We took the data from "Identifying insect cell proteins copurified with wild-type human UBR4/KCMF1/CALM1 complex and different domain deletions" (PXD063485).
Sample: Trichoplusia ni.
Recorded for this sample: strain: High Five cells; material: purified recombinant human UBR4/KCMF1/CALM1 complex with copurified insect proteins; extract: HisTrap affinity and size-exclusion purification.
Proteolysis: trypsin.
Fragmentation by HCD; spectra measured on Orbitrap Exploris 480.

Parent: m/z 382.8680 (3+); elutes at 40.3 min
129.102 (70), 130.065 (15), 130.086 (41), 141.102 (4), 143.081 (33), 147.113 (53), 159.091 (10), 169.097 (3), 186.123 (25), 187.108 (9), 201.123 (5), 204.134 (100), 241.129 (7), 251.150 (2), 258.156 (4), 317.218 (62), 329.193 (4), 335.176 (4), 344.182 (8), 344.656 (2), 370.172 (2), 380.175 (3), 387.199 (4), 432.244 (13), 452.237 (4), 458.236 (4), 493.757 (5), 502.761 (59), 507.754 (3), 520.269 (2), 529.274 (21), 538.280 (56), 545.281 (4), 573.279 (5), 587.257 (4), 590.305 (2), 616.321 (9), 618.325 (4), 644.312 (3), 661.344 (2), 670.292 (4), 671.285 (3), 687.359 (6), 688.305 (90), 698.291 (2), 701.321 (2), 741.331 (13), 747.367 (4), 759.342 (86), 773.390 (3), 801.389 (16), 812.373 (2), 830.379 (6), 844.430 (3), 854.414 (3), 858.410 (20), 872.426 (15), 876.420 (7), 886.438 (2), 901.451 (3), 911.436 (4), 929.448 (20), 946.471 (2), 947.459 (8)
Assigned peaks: y1-H2O+ = 129.102, y1-NH3+ = 130.086, b2+ = 143.081, y1+ = 147.113, imm W = 159.091, y2-H2O+ = 186.123, y2-NH3+ = 187.108, y2+ = 204.134, int(TR) = 258.156, y3+ = 317.218, int(ATR) = 329.193, int(TRE) = 387.199, y4+ = 432.244, y7++ = 452.237, int(ATRE) = 458.236, y8-H2O++ = 493.757, y8++ = 502.761, b5+ = 529.274, y9++ = 538.280, int(TREW) = 573.279, int(REWD) = 587.257, y5+ = 618.325, y6+ = 747.367, b7-H2O+ = 812.373, b7+ = 830.379, y7-NH3+ = 886.438
Peptide candidates: {"AATREWDLGK": "near certain, 99%"}
Modifications: none
Precursor mass error: -0.7 ppm
Intensity explained: 61%
Bonds covered: 9 of 9
From protein: Venom dipeptidyl peptidase 4 (LOC113501552, A0A7E5WD01)
Position in protein: 739-748
Precursor neutral mass: 1145.582 Da
Residues the ladder does not order: none